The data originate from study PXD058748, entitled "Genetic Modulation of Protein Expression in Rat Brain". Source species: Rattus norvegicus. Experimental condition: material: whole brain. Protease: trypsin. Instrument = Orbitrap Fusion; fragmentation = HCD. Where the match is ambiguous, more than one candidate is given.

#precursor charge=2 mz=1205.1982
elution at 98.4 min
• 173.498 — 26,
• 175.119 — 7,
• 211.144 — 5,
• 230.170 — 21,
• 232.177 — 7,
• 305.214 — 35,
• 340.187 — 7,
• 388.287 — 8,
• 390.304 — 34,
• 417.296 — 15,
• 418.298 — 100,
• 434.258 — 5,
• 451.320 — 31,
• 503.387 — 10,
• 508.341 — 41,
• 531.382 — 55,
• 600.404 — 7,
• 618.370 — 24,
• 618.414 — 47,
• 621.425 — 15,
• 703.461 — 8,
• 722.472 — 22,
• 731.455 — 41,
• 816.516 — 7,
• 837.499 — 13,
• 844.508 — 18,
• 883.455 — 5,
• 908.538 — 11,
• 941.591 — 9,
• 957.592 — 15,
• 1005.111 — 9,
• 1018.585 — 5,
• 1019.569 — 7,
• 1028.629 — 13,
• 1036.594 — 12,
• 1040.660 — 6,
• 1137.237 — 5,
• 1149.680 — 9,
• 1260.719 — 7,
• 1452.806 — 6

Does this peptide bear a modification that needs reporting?
Yes, this peptide has a TMTpro tag on the N-terminus and a TMTpro tag on K17.

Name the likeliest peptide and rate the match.
[TMTpro]-LISPELATMIQADTLGK[TMTpro], 0.99

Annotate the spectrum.
418.298 b1 | 531.382 b2 | 618.414 b3 | 508.341 y2 | 305.214 intact tag | 390.304 a1 | 451.320 y1 | 722.472 y4 | 844.508 b5 | 957.592 b6 | 621.425 y3 | 1028.629 b7 | 837.499 y5 | 1036.594 y7 | 908.538 y6 | 503.387 a2 | 1149.680 y8 | 600.404 b3-H2O | 340.187 int. PEL | 816.516 a5 | 1260.719 b9 | 1019.569 y7-NH3 | 1452.806 y11 | 1018.585 y7-H2O

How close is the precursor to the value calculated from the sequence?
Calculated m/z 1205.1996 implies an error of -1.1 ppm.